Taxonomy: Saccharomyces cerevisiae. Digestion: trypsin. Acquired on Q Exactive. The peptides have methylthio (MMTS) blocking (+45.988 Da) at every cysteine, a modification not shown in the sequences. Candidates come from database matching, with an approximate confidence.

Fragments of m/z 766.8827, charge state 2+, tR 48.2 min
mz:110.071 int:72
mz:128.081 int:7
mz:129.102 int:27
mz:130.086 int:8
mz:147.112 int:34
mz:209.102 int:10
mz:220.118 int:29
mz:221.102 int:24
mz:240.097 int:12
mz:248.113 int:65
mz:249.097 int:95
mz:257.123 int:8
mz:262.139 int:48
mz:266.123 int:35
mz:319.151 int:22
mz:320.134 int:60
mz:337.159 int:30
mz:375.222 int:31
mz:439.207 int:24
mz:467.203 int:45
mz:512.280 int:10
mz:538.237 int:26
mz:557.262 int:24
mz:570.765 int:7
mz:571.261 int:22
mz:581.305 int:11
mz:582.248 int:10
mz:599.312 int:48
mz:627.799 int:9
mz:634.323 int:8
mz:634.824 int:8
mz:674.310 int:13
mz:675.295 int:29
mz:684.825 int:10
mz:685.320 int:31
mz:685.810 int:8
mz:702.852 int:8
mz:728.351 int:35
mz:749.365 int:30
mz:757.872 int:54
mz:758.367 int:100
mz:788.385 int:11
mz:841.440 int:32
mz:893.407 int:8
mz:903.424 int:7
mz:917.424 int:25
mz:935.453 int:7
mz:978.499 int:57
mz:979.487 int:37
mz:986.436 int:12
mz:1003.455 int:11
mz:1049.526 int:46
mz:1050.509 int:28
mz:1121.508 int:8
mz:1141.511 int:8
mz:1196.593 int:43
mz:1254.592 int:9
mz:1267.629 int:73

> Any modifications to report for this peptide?
No.

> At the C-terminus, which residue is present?
K, lysine.

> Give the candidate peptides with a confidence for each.
QHAFAHIESHLDK (prob. 99%)

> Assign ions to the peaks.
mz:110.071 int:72 imm(H)
mz:128.081 int:7 none
mz:129.102 int:27 y1-18
mz:130.086 int:8 y1-17
mz:147.112 int:34 y1
mz:209.102 int:10 int HA
mz:220.118 int:29 none
mz:221.102 int:24 none
mz:240.097 int:12 none
mz:248.113 int:65 b2-18
mz:249.097 int:95 b2-17
mz:257.123 int:8 none
mz:262.139 int:48 y2
mz:266.123 int:35 b2
mz:319.151 int:22 b3-18
mz:320.134 int:60 b3-17
mz:337.159 int:30 b3
mz:375.222 int:31 y3
mz:439.207 int:24 none
mz:467.203 int:45 b4-17
mz:512.280 int:10 y4
mz:538.237 int:26 b5-17
mz:557.262 int:24 none
mz:570.765 int:7 b10-18^2
mz:571.261 int:22 b10-17^2
mz:581.305 int:11 y5-18
mz:582.248 int:10 none
mz:599.312 int:48 y5
mz:627.799 int:9 b11-17^2
mz:634.323 int:8 y11^2
mz:634.824 int:8 y11^2 13C
mz:674.310 int:13 b6-18
mz:675.295 int:29 b6-17
mz:684.825 int:10 b12-18^2
mz:685.320 int:31 b12-17^2
mz:685.810 int:8 none
mz:702.852 int:8 y12^2
mz:728.351 int:35 y6
mz:749.365 int:30 none
mz:757.872 int:54 precursor-18^2
mz:758.367 int:100 precursor-17^2
mz:788.385 int:11 b7-17
mz:841.440 int:32 y7
mz:893.407 int:8 none
mz:903.424 int:7 none
mz:917.424 int:25 b8-17
mz:935.453 int:7 none
mz:978.499 int:57 y8
mz:979.487 int:37 none
mz:986.436 int:12 none
mz:1003.455 int:11 b9-18
mz:1049.526 int:46 y9
mz:1050.509 int:28 none
mz:1121.508 int:8 none
mz:1141.511 int:8 b10-17
mz:1196.593 int:43 y10
mz:1254.592 int:9 b11-17
mz:1267.629 int:73 y11

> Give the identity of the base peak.
What appears at m/z 758.367 is precursor-17^2, namely the whole peptide after loss of ammonia.